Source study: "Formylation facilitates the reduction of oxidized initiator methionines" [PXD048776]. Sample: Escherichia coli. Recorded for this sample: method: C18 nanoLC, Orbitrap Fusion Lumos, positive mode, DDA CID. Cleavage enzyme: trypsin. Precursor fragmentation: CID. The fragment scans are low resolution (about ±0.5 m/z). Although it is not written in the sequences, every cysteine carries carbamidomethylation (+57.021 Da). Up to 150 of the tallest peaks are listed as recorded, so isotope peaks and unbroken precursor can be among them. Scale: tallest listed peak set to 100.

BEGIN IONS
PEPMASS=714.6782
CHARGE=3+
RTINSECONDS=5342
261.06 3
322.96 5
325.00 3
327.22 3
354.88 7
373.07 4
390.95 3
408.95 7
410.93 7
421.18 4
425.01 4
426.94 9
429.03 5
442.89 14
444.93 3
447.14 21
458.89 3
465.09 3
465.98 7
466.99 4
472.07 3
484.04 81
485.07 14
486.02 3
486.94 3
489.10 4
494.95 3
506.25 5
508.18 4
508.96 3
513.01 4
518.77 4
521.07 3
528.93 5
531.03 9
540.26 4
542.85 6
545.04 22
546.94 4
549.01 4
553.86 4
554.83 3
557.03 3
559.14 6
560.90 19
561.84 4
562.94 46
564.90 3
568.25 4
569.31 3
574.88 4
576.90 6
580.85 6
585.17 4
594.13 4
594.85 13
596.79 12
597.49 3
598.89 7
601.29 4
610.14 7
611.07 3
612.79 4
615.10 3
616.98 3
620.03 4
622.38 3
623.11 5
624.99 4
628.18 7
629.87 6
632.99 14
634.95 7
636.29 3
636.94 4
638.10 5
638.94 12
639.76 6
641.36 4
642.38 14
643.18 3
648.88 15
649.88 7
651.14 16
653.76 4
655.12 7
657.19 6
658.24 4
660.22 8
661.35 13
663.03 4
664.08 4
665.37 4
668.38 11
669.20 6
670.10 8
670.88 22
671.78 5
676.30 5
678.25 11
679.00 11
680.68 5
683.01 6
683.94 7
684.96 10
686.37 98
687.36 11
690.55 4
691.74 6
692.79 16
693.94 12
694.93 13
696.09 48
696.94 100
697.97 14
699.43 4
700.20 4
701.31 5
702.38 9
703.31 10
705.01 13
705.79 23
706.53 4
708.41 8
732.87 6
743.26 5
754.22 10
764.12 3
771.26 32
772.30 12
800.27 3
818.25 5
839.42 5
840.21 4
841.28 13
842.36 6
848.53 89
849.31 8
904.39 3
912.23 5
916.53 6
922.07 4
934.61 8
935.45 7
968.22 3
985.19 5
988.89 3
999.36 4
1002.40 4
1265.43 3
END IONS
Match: GEIM[Oxidation]PNIPQM[Oxidation]SAFWYAVR (medium); or GEIM[Oxidation]PNIP[Oxidation]QMSAFWYAVR (very low)
The site of the modification is ambiguous.
Measured neutral mass: 2141.013 Da
Annotated peaks, taking the likeliest candidate: 447.14 [b4+], 508.18 [y4+], 642.38 [b12-H2O++], 651.14 [b12++], 686.37 [y11++], 754.22 [b7-NH3+], 771.26 [b7+], 772.30 [b7+ iso1], 841.28 [y6+], 842.36 [y6+ iso1], 848.53 [y14++], 999.36 [y8+]